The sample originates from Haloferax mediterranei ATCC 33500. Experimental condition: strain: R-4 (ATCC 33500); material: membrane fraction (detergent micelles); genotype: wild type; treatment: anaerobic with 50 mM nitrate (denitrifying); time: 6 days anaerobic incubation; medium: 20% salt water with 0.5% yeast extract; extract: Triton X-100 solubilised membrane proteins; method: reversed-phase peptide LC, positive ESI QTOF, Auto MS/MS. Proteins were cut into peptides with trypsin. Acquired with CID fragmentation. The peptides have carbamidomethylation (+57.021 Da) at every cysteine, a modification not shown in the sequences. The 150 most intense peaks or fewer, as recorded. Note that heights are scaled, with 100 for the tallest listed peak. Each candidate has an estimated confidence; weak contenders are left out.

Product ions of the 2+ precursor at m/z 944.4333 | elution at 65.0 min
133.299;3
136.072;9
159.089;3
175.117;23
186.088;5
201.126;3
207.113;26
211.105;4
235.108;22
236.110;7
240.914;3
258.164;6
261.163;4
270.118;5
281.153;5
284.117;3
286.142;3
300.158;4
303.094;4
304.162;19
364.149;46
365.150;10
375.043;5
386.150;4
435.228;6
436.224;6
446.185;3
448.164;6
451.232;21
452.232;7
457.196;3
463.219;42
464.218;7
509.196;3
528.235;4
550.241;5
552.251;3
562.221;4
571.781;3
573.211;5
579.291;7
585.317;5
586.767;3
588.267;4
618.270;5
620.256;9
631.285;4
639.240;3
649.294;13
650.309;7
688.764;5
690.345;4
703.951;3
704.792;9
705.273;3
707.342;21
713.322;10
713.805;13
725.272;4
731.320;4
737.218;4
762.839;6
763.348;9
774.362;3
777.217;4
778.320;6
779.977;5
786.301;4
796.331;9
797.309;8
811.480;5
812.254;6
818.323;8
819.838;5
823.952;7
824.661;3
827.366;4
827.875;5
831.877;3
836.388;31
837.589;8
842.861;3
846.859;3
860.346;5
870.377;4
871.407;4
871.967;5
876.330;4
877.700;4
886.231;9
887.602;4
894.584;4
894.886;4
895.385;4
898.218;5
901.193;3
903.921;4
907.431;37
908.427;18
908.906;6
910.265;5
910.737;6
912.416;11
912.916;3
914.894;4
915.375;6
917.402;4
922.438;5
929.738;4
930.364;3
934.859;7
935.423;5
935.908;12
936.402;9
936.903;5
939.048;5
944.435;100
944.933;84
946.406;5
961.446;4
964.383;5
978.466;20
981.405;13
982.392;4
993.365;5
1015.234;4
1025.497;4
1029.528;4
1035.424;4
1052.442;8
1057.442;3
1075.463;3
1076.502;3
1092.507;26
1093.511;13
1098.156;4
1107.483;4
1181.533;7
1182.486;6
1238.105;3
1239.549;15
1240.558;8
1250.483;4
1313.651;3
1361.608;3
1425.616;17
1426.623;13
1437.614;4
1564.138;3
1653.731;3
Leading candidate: AYEVWM(+15.99)NAAEQQFER (90%)
Modified residues: oxidation on M6
Elemental formula: C83H118N22O27S
Calculated mass: 1886.8257 Da
Explained intensity: 50%
Bond coverage: 14 of 14
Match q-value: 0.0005
Species: Haloferax mediterranei
Order not fixed by the main ion series: none
Peaks accounted for:
imm. W	159.089
y1	175.117
int(NA)	186.088
a2	207.113
b2	235.108
b2 13C	236.110
y2	304.162
b3	364.149
b3 13C	365.150
int(WM(+15.99)N)	448.164
y3	451.232
y3 13C	452.232
b4	463.219
b4 13C	464.218
y4	579.291
b5-H2O	631.285
b5	649.294
y11-NH3++	704.792
y5	707.342
y11++	713.322
y12++	762.839
b6-H2O	778.320
b6	796.331
y13++	827.366
y6	836.388
y7	907.431
y7 13C	908.427
y14++	908.906
parent-CH4SO++	912.416
parent-CH4SO++ 13C	912.916
parent-H2O++	935.423
parent-NH3++	935.908
parent-NH3++ 13C	936.402
parent-NH3++ 13C2	936.903
y8-NH3	961.446
b8-NH3	964.383
y8	978.466
b8	981.405
b9-NH3	1035.424
b9	1052.442
y9-NH3	1075.463
y9	1092.507
y9 13C	1093.511
y10	1239.549
y10 13C	1240.558
y11	1425.616
y11 13C	1426.623
b12	1437.614
y13	1653.731